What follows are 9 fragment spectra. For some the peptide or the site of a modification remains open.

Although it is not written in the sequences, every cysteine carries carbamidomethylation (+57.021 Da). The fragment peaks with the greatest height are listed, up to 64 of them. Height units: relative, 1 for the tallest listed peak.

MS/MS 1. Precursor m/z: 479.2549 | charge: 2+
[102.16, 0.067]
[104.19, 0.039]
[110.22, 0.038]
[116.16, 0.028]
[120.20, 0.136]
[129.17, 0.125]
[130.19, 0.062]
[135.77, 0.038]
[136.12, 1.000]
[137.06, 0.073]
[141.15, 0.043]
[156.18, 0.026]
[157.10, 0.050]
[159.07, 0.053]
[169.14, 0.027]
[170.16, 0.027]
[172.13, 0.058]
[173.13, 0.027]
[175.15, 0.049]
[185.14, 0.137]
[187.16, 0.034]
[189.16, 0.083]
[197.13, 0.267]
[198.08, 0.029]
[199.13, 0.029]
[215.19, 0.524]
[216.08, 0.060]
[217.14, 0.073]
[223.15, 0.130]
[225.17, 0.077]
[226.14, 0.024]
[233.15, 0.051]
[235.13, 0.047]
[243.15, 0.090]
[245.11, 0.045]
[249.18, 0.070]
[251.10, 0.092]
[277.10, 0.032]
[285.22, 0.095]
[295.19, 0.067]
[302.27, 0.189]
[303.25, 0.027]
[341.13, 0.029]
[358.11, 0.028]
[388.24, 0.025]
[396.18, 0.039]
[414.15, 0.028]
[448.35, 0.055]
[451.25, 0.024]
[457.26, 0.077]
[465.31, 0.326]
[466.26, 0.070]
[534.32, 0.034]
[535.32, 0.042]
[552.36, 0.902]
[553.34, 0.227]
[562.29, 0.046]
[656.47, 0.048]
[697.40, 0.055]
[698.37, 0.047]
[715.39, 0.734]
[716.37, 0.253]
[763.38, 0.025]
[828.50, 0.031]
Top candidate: ELYSYLR[+14.0157] 90%
Modified residues: methylation on R7
Formula: C45H68N10O13
Mass error: -1.5 ppm
Intensity explained: 68%
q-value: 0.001
Observed mass: 956.495 Da
Interpreted peaks:
[102.16, 0.067] a1
[104.19, 0.039] ?
[110.22, 0.038] ?
[116.16, 0.028] ?
[120.20, 0.136] ?
[129.17, 0.125] ?
[130.19, 0.062] ?
[135.77, 0.038] ?
[136.12, 1.000] Y immonium
[137.06, 0.073] ?
[141.15, 0.043] ?
[156.18, 0.026] ?
[157.10, 0.050] ?
[159.07, 0.053] ?
[169.14, 0.027] ?
[170.16, 0.027] ?
[172.13, 0.058] y1-NH3
[173.13, 0.027] ?
[175.15, 0.049] ?
[185.14, 0.137] ?
[187.16, 0.034] ?
[189.16, 0.083] y1
[197.13, 0.267] ?
[198.08, 0.029] ?
[199.13, 0.029] ?
[215.19, 0.524] a2
[216.08, 0.060] ?
[217.14, 0.073] ?
[223.15, 0.130] ?
[225.17, 0.077] b2-H2O
[226.14, 0.024] ?
[233.15, 0.051] ?
[235.13, 0.047] ?
[243.15, 0.090] b2
[245.11, 0.045] ?
[249.18, 0.070] ?
[251.10, 0.092] ?
[277.10, 0.032] ?
[285.22, 0.095] y2-NH3
[295.19, 0.067] ?
[302.27, 0.189] y2
[303.25, 0.027] ?
[341.13, 0.029] ?
[358.11, 0.028] ?
[388.24, 0.025] b3-H2O
[396.18, 0.039] ?
[414.15, 0.028] ?
[448.35, 0.055] y3-NH3
[451.25, 0.024] ?
[457.26, 0.077] ?
[465.31, 0.326] y3
[466.26, 0.070] y3+i
[534.32, 0.034] y4-H2O
[535.32, 0.042] y4-NH3
[552.36, 0.902] y4
[553.34, 0.227] y4+i
[562.29, 0.046] ?
[656.47, 0.048] b5
[697.40, 0.055] y5-H2O
[698.37, 0.047] ?
[715.39, 0.734] y5
[716.37, 0.253] y5+i
[763.38, 0.025] ?
[828.50, 0.031] y6

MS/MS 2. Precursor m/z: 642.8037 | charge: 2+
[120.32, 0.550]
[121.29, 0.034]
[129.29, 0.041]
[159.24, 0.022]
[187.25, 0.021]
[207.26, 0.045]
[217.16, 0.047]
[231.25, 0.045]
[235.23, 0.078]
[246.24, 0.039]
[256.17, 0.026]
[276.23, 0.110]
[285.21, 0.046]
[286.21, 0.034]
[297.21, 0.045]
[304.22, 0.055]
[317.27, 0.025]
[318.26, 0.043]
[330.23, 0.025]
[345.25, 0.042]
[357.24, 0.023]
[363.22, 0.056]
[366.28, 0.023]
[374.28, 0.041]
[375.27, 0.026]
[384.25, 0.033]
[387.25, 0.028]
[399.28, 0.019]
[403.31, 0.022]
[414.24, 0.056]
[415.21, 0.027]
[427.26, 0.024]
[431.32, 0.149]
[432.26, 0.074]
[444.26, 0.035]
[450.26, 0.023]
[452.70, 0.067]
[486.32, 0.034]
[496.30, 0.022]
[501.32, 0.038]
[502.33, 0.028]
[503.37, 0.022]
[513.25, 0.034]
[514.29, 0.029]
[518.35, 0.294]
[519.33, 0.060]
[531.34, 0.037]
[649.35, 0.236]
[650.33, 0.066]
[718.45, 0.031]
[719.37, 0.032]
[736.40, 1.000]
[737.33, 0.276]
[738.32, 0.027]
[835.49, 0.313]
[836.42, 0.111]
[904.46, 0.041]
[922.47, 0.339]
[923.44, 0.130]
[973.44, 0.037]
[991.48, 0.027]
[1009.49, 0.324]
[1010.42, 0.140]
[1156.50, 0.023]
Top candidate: GAFSSVSMSGGAGR[+14.0157] 85%
Modified residues: methylation on R14
Formula: C52H85N17O19S
Mass error: +0.0 ppm
Intensity explained: 77%
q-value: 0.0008
Observed mass: 1283.593 Da
Interpreted peaks:
[120.32, 0.550] F immonium
[121.29, 0.034] ?
[129.29, 0.041] ?
[159.24, 0.022] ?
[187.25, 0.021] ?
[207.26, 0.045] ?
[217.16, 0.047] ?
[231.25, 0.045] ?
[235.23, 0.078] ?
[246.24, 0.039] y2
[256.17, 0.026] ?
[276.23, 0.110] b3
[285.21, 0.046] ?
[286.21, 0.034] ?
[297.21, 0.045] ?
[304.22, 0.055] ?
[317.27, 0.025] y3
[318.26, 0.043] ?
[330.23, 0.025] ?
[345.25, 0.042] b4-H2O
[357.24, 0.023] y4-NH3
[363.22, 0.056] b4
[366.28, 0.023] ?
[374.28, 0.041] y4
[375.27, 0.026] ?
[384.25, 0.033] ?
[387.25, 0.028] ?
[399.28, 0.019] ?
[403.31, 0.022] ?
[414.24, 0.056] y5-NH3
[415.21, 0.027] ?
[427.26, 0.024] ?
[431.32, 0.149] y5
[432.26, 0.074] ?
[444.26, 0.035] ?
[450.26, 0.023] b5
[452.70, 0.067] ?
[486.32, 0.034] ?
[496.30, 0.022] ?
[501.32, 0.038] y6-NH3
[502.33, 0.028] ?
[503.37, 0.022] ?
[513.25, 0.034] ?
[514.29, 0.029] ?
[518.35, 0.294] y6
[519.33, 0.060] y6+i
[531.34, 0.037] b6-H2O
[649.35, 0.236] y7
[650.33, 0.066] y7+i
[718.45, 0.031] y8-H2O
[719.37, 0.032] y8-NH3
[736.40, 1.000] y8
[737.33, 0.276] y8+i
[738.32, 0.027] ?
[835.49, 0.313] y9
[836.42, 0.111] ?
[904.46, 0.041] y10-H2O
[922.47, 0.339] y10
[923.44, 0.130] y10+i
[973.44, 0.037] ?
[991.48, 0.027] y11-H2O
[1009.49, 0.324] y11
[1010.42, 0.140] y11+i
[1156.50, 0.023] ?

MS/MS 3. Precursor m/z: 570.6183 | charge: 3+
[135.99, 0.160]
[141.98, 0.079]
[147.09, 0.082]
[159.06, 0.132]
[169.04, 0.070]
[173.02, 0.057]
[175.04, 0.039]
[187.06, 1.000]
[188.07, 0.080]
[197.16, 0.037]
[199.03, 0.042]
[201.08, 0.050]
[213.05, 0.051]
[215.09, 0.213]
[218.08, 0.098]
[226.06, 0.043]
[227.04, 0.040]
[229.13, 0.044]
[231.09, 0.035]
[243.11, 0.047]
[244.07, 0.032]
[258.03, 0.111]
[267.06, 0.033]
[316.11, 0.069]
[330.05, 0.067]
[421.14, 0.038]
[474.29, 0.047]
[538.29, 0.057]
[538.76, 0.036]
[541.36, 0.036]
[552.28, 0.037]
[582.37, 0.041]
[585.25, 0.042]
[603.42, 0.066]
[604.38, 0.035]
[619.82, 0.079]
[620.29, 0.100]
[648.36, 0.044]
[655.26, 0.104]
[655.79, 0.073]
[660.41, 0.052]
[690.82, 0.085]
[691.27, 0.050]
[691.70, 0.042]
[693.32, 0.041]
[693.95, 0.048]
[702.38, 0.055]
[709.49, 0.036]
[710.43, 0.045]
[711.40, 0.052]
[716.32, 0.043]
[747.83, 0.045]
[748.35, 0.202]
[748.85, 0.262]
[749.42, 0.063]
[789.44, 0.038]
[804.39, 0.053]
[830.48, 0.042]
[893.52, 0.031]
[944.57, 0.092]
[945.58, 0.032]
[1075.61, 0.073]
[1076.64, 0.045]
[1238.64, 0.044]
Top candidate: DVDAAYMNKVELE[+14.0157]AK 80% or DVDAAYMNKVE[+14.0157]LEAK 5%
Observed mass: 1708.833 Da
Interpreted peaks (top candidate):
[135.99, 0.160] Y immonium
[141.98, 0.079] ?
[147.09, 0.082] y1
[159.06, 0.132] ?
[169.04, 0.070] ?
[173.02, 0.057] ?
[175.04, 0.039] ?
[187.06, 1.000] a2
[188.07, 0.080] ?
[197.16, 0.037] b2-H2O
[199.03, 0.042] ?
[201.08, 0.050] ?
[213.05, 0.051] ?
[215.09, 0.213] b2
[218.08, 0.098] y2
[226.06, 0.043] ?
[227.04, 0.040] ?
[229.13, 0.044] ?
[231.09, 0.035] ?
[243.11, 0.047] ?
[244.07, 0.032] ?
[258.03, 0.111] ?
[267.06, 0.033] ?
[316.11, 0.069] ?
[330.05, 0.067] b3
[421.14, 0.038] ?
[474.29, 0.047] y4
[538.29, 0.057] y9²⁺
[538.76, 0.036] ?
[541.36, 0.036] ?
[552.28, 0.037] ?
[582.37, 0.041] ?
[585.25, 0.042] ?
[603.42, 0.066] y5
[604.38, 0.035] y5+i
[619.82, 0.079] ?
[620.29, 0.100] y10²⁺
[648.36, 0.044] ?
[655.26, 0.104] y11²⁺
[655.79, 0.073] ?
[660.41, 0.052] ?
[690.82, 0.085] y12²⁺
[691.27, 0.050] ?
[691.70, 0.042] ?
[693.32, 0.041] ?
[693.95, 0.048] ?
[702.38, 0.055] y6
[709.49, 0.036] ?
[710.43, 0.045] ?
[711.40, 0.052] ?
[716.32, 0.043] ?
[747.83, 0.045] ?
[748.35, 0.202] ?
[748.85, 0.262] y13²⁺
[749.42, 0.063] ?
[789.44, 0.038] ?
[804.39, 0.053] ?
[830.48, 0.042] y7
[893.52, 0.031] ?
[944.57, 0.092] y8
[945.58, 0.032] y8+i
[1075.61, 0.073] y9
[1076.64, 0.045] y9+i
[1238.64, 0.044] y10

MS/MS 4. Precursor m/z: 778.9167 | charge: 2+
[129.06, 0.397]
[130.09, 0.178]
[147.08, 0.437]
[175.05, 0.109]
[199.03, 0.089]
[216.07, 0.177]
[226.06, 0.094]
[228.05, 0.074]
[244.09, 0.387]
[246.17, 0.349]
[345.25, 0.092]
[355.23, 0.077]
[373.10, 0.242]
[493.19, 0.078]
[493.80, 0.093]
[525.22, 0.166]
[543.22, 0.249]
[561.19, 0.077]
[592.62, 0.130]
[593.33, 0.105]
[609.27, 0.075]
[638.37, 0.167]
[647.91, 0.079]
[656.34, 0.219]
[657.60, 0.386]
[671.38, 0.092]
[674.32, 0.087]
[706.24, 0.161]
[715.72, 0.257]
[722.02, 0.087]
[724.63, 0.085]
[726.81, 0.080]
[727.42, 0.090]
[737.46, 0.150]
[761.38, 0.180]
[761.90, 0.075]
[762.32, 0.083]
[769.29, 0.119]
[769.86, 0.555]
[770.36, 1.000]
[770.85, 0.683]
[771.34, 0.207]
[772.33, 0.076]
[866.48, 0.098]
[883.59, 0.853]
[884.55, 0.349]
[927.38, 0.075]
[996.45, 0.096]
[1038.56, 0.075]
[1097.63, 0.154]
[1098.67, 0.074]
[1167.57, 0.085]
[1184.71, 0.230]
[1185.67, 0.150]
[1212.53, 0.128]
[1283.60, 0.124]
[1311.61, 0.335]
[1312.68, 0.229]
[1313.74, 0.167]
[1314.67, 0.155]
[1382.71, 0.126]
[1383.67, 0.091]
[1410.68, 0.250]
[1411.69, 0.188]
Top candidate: NEESTIPRSPTVVK 99%
Modified residues: none
Formula: C66H113N19O24
Mass error: -1.1 ppm
Intensity explained: 76%
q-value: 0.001
Observed mass: 1555.819 Da
Interpreted peaks:
[129.06, 0.397] y1-H2O
[130.09, 0.178] ?
[147.08, 0.437] y1
[175.05, 0.109] ?
[199.03, 0.089] ?
[216.07, 0.177] a2
[226.06, 0.094] b2-H2O
[228.05, 0.074] y2-H2O
[244.09, 0.387] b2
[246.17, 0.349] y2
[345.25, 0.092] y3
[355.23, 0.077] b3-H2O
[373.10, 0.242] b3
[493.19, 0.078] ?
[493.80, 0.093] ?
[525.22, 0.166] y5-H2O
[543.22, 0.249] b5-H2O
[561.19, 0.077] b5
[592.62, 0.130] ?
[593.33, 0.105] y11²⁺
[609.27, 0.075] ?
[638.37, 0.167] ?
[647.91, 0.079] ?
[656.34, 0.219] b6-H2O or b12²⁺
[657.60, 0.386] y12²⁺
[671.38, 0.092] ?
[674.32, 0.087] b6
[706.24, 0.161] ?
[715.72, 0.257] ?
[722.02, 0.087] y13²⁺
[724.63, 0.085] ?
[726.81, 0.080] ?
[727.42, 0.090] ?
[737.46, 0.150] ?
[761.38, 0.180] ?
[761.90, 0.075] ?
[762.32, 0.083] ?
[769.29, 0.119] ?
[769.86, 0.555] ?
[770.36, 1.000] precursor-H2O²⁺
[770.85, 0.683] precursor-NH3²⁺
[771.34, 0.207] b7
[772.33, 0.076] b7+i
[866.48, 0.098] y8-NH3
[883.59, 0.853] y8
[884.55, 0.349] y8+i
[927.38, 0.075] b8
[996.45, 0.096] b9-H2O
[1038.56, 0.075] ?
[1097.63, 0.154] y10
[1098.67, 0.074] y10+i
[1167.57, 0.085] y11-NH3
[1184.71, 0.230] y11
[1185.67, 0.150] y11+i
[1212.53, 0.128] b11
[1283.60, 0.124] a12
[1311.61, 0.335] b12
[1312.68, 0.229] b12+i
[1313.74, 0.167] y12
[1314.67, 0.155] y12+i
[1382.71, 0.126] a13
[1383.67, 0.091] ?
[1410.68, 0.250] b13
[1411.69, 0.188] b13+i

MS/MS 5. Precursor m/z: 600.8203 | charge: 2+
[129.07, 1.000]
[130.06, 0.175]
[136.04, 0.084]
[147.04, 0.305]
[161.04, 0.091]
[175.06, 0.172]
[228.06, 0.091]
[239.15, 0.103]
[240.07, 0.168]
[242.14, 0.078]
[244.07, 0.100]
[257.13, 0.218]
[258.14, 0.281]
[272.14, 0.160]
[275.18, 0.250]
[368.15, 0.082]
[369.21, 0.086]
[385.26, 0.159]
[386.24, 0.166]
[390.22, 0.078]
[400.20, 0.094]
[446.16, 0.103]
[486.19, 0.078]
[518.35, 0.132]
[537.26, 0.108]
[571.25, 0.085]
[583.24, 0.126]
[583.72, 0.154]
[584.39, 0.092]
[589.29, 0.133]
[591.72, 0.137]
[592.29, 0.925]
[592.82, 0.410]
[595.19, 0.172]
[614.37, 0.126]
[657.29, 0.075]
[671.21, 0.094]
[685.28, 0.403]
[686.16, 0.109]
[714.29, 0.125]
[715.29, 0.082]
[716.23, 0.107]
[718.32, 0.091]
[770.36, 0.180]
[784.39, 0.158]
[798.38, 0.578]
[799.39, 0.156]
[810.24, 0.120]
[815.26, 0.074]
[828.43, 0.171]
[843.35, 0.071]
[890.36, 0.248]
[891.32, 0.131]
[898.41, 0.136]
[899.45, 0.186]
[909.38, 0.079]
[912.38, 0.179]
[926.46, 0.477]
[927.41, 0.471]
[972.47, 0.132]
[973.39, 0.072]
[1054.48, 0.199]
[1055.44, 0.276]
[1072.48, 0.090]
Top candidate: none found
Observed mass: 1199.626 Da

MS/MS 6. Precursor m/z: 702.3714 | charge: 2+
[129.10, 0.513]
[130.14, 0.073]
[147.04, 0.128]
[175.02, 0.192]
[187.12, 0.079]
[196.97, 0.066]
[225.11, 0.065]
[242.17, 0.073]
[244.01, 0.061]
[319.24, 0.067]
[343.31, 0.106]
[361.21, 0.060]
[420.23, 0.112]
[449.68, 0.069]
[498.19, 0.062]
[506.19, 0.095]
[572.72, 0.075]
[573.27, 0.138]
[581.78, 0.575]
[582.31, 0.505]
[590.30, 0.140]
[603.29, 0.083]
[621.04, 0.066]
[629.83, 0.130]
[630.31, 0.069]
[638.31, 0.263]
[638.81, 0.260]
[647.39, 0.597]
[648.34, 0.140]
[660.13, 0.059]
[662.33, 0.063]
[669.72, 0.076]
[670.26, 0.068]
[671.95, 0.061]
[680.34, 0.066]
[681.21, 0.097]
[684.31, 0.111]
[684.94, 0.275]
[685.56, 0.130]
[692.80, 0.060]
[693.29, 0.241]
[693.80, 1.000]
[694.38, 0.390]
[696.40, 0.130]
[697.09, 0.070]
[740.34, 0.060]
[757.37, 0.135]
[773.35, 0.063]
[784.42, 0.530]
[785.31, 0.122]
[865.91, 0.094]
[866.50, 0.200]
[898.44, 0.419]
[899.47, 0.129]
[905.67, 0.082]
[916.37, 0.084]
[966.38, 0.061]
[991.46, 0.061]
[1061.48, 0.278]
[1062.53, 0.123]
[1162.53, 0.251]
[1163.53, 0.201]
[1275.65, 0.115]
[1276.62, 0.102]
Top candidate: KLTYNHGGITGSR 99%
Modified residues: none
Formula: C60H98N20O19
Mass error: -2.5 ppm
Intensity explained: 57%
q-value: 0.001
Observed mass: 1402.728 Da
Interpreted peaks:
[129.10, 0.513] ?
[130.14, 0.073] ?
[147.04, 0.128] ?
[175.02, 0.192] y1
[187.12, 0.079] ?
[196.97, 0.066] ?
[225.11, 0.065] b2-NH3
[242.17, 0.073] b2
[244.01, 0.061] ?
[319.24, 0.067] y3
[343.31, 0.106] b3
[361.21, 0.060] ?
[420.23, 0.112] y4
[449.68, 0.069] y9²⁺
[498.19, 0.062] ?
[506.19, 0.095] b4
[572.72, 0.075] y11-H2O²⁺
[573.27, 0.138] ?
[581.78, 0.575] y11²⁺
[582.31, 0.505] ?
[590.30, 0.140] y6
[603.29, 0.083] b5-NH3
[621.04, 0.066] ?
[629.83, 0.130] ?
[630.31, 0.069] y7-NH3
[638.31, 0.263] y12²⁺
[638.81, 0.260] ?
[647.39, 0.597] y7
[648.34, 0.140] y7+i
[660.13, 0.059] ?
[662.33, 0.063] ?
[669.72, 0.076] ?
[670.26, 0.068] ?
[671.95, 0.061] ?
[680.34, 0.066] ?
[681.21, 0.097] ?
[684.31, 0.111] ?
[684.94, 0.275] ?
[685.56, 0.130] ?
[692.80, 0.060] ?
[693.29, 0.241] ?
[693.80, 1.000] precursor-H2O²⁺
[694.38, 0.390] ?
[696.40, 0.130] ?
[697.09, 0.070] ?
[740.34, 0.060] b6-NH3
[757.37, 0.135] b6
[773.35, 0.063] ?
[784.42, 0.530] y8
[785.31, 0.122] y8+i
[865.91, 0.094] ?
[866.50, 0.200] ?
[898.44, 0.419] y9
[899.47, 0.129] y9+i
[905.67, 0.082] ?
[916.37, 0.084] ?
[966.38, 0.061] b9-H2O
[991.46, 0.061] ?
[1061.48, 0.278] y10
[1062.53, 0.123] y10+i
[1162.53, 0.251] y11
[1163.53, 0.201] y11+i
[1275.65, 0.115] y12
[1276.62, 0.102] y12+i

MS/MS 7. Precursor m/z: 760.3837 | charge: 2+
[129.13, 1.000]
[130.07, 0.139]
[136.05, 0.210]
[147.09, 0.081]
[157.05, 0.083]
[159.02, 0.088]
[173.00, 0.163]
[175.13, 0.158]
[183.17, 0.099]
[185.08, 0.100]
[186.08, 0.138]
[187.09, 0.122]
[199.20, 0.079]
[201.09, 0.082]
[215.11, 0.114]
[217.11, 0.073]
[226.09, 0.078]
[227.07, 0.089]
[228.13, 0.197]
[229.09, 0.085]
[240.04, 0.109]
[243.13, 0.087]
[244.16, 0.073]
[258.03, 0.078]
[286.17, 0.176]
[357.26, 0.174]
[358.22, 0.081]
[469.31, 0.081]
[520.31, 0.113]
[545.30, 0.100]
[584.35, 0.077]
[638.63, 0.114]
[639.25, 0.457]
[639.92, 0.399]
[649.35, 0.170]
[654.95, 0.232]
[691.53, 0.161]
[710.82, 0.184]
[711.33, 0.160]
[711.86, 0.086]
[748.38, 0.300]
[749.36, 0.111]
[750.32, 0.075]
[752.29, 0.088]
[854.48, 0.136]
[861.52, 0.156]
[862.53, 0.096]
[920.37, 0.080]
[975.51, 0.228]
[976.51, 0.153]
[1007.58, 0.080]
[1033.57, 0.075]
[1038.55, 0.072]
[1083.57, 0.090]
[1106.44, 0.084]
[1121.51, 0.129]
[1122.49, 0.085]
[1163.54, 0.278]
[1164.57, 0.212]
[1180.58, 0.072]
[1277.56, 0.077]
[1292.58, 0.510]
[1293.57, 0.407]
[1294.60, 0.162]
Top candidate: VKEGMNIVEAME[+14.0157]R 60% or VKEGMNIVE[+14.0157]AMER 20%
Observed mass: 1518.753 Da
Interpreted peaks (top candidate):
[129.13, 1.000] ?
[130.07, 0.139] ?
[136.05, 0.210] ?
[147.09, 0.081] ?
[157.05, 0.083] y1-H2O
[159.02, 0.088] ?
[173.00, 0.163] ?
[175.13, 0.158] y1
[183.17, 0.099] ?
[185.08, 0.100] ?
[186.08, 0.138] ?
[187.09, 0.122] ?
[199.20, 0.079] ?
[201.09, 0.082] ?
[215.11, 0.114] ?
[217.11, 0.073] ?
[226.09, 0.078] ?
[227.07, 0.089] ?
[228.13, 0.197] b2
[229.09, 0.085] ?
[240.04, 0.109] ?
[243.13, 0.087] ?
[244.16, 0.073] ?
[258.03, 0.078] ?
[286.17, 0.176] ?
[357.26, 0.174] b3
[358.22, 0.081] ?
[469.31, 0.081] ?
[520.31, 0.113] y4
[545.30, 0.100] b5
[584.35, 0.077] ?
[638.63, 0.114] ?
[639.25, 0.457] ?
[639.92, 0.399] ?
[649.35, 0.170] y5
[654.95, 0.232] ?
[691.53, 0.161] ?
[710.82, 0.184] y12²⁺
[711.33, 0.160] ?
[711.86, 0.086] ?
[748.38, 0.300] y6
[749.36, 0.111] y6+i
[750.32, 0.075] ?
[752.29, 0.088] ?
[854.48, 0.136] b8-NH3
[861.52, 0.156] y7
[862.53, 0.096] y7+i
[920.37, 0.080] ?
[975.51, 0.228] y8
[976.51, 0.153] y8+i
[1007.58, 0.080] ?
[1033.57, 0.075] ?
[1038.55, 0.072] ?
[1083.57, 0.090] ?
[1106.44, 0.084] y9
[1121.51, 0.129] ?
[1122.49, 0.085] ?
[1163.54, 0.278] y10
[1164.57, 0.212] y10+i
[1180.58, 0.072] ?
[1277.56, 0.077] ?
[1292.58, 0.510] y11
[1293.57, 0.407] y11+i
[1294.60, 0.162] ?

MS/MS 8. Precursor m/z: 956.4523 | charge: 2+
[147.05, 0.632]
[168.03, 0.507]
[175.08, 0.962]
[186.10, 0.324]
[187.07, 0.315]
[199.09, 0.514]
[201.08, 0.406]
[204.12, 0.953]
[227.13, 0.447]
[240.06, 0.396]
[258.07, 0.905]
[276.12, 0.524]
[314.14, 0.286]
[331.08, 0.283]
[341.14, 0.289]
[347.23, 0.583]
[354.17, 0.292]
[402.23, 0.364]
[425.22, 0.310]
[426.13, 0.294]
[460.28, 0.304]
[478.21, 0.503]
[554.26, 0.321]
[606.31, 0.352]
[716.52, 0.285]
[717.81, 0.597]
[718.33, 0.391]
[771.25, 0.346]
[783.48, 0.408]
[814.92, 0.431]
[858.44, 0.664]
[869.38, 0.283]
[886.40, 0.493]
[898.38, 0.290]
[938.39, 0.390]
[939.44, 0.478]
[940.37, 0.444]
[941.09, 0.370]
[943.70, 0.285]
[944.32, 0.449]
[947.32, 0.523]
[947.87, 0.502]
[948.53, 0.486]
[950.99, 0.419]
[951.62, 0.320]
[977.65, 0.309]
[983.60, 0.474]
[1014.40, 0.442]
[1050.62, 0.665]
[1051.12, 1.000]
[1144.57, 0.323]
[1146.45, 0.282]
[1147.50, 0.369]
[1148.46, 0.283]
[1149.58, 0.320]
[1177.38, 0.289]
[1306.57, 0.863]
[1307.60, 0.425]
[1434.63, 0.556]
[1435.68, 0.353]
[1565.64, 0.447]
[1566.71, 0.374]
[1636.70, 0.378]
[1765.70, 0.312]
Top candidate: ILNE[+14.0157]MRDQYEQMAEK 50% or ILNEMR[+14.0157]DQYEQMAEK 35% or ILNEMRD[+14.0157]QYEQMAEK 5%
Observed mass: 1910.890 Da
Interpreted peaks (top candidate):
[147.05, 0.632] y1
[168.03, 0.507] ?
[175.08, 0.962] ?
[186.10, 0.324] ?
[187.07, 0.315] ?
[199.09, 0.514] a2
[201.08, 0.406] ?
[204.12, 0.953] ?
[227.13, 0.447] b2
[240.06, 0.396] ?
[258.07, 0.905] ?
[276.12, 0.524] y2
[314.14, 0.286] ?
[331.08, 0.283] ?
[341.14, 0.289] b3
[347.23, 0.583] y3
[354.17, 0.292] ?
[402.23, 0.364] ?
[425.22, 0.310] ?
[426.13, 0.294] ?
[460.28, 0.304] ?
[478.21, 0.503] y4
[554.26, 0.321] ?
[606.31, 0.352] y5
[716.52, 0.285] ?
[717.81, 0.597] b11²⁺
[718.33, 0.391] ?
[771.25, 0.346] b6
[783.48, 0.408] b12²⁺
[814.92, 0.431] ?
[858.44, 0.664] ?
[869.38, 0.283] b7-NH3
[886.40, 0.493] b7
[898.38, 0.290] y7
[938.39, 0.390] ?
[939.44, 0.478] ?
[940.37, 0.444] ?
[941.09, 0.370] ?
[943.70, 0.285] ?
[944.32, 0.449] ?
[947.32, 0.523] precursor-H2O²⁺
[947.87, 0.502] ?
[948.53, 0.486] ?
[950.99, 0.419] ?
[951.62, 0.320] ?
[977.65, 0.309] ?
[983.60, 0.474] ?
[1014.40, 0.442] b8
[1050.62, 0.665] ?
[1051.12, 1.000] ?
[1144.57, 0.323] ?
[1146.45, 0.282] ?
[1147.50, 0.369] ?
[1148.46, 0.283] ?
[1149.58, 0.320] ?
[1177.38, 0.289] b9
[1306.57, 0.863] b10
[1307.60, 0.425] b10+i
[1434.63, 0.556] b11
[1435.68, 0.353] b11+i
[1565.64, 0.447] b12
[1566.71, 0.374] b12+i
[1636.70, 0.378] b13
[1765.70, 0.312] b14

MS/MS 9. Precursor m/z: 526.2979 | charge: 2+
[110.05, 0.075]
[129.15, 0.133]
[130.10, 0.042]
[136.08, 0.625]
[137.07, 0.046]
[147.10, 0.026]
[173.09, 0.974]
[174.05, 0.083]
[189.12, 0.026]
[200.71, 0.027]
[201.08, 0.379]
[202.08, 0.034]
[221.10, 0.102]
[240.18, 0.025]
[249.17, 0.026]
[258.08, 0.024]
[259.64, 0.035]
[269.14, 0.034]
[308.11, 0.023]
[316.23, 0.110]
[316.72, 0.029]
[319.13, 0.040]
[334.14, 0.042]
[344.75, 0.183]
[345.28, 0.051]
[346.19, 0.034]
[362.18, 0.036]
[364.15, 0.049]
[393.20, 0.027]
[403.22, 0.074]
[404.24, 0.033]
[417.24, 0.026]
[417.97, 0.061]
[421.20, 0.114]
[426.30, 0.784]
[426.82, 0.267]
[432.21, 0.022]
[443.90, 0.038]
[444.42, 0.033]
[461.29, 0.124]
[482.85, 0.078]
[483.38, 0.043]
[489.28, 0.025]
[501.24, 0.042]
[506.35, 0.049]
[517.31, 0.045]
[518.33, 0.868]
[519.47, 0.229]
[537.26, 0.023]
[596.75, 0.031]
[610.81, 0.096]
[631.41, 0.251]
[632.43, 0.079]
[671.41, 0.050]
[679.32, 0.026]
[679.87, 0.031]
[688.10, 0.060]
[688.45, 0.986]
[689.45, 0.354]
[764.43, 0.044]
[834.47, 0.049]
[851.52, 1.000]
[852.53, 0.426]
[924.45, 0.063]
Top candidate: SLYGLGGSKR[+14.0157] 75% or SLYGLGGSK[+14.0157]R 15%
Observed mass: 1050.581 Da
Interpreted peaks (top candidate):
[110.05, 0.075] ?
[129.15, 0.133] ?
[130.10, 0.042] ?
[136.08, 0.625] Y immonium
[137.07, 0.046] ?
[147.10, 0.026] ?
[173.09, 0.974] a2
[174.05, 0.083] ?
[189.12, 0.026] y1
[200.71, 0.027] ?
[201.08, 0.379] b2
[202.08, 0.034] ?
[221.10, 0.102] ?
[240.18, 0.025] ?
[249.17, 0.026] ?
[258.08, 0.024] ?
[259.64, 0.035] y5²⁺
[269.14, 0.034] ?
[308.11, 0.023] ?
[316.23, 0.110] y6²⁺
[316.72, 0.029] ?
[319.13, 0.040] ?
[334.14, 0.042] ?
[344.75, 0.183] y7²⁺
[345.28, 0.051] ?
[346.19, 0.034] ?
[362.18, 0.036] ?
[364.15, 0.049] b3
[393.20, 0.027] a4
[403.22, 0.074] b4-H2O
[404.24, 0.033] ?
[417.24, 0.026] ?
[417.97, 0.061] ?
[421.20, 0.114] b4
[426.30, 0.784] y8²⁺
[426.82, 0.267] ?
[432.21, 0.022] ?
[443.90, 0.038] ?
[444.42, 0.033] ?
[461.29, 0.124] y4
[482.85, 0.078] y9²⁺
[483.38, 0.043] ?
[489.28, 0.025] ?
[501.24, 0.042] ?
[506.35, 0.049] a5
[517.31, 0.045] ?
[518.33, 0.868] y5
[519.47, 0.229] y5+i
[537.26, 0.023] ?
[596.75, 0.031] ?
[610.81, 0.096] ?
[631.41, 0.251] y6
[632.43, 0.079] y6+i
[671.41, 0.050] y7-NH3
[679.32, 0.026] ?
[679.87, 0.031] ?
[688.10, 0.060] ?
[688.45, 0.986] y7
[689.45, 0.354] y7+i
[764.43, 0.044] ?
[834.47, 0.049] y8-NH3
[851.52, 1.000] y8
[852.53, 0.426] y8+i
[924.45, 0.063] ?

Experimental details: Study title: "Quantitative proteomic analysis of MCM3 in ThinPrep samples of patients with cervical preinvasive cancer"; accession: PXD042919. The biological material was derived from Homo sapiens. Protease: trypsin. Fragment m/z values are accurate only to about 0.5.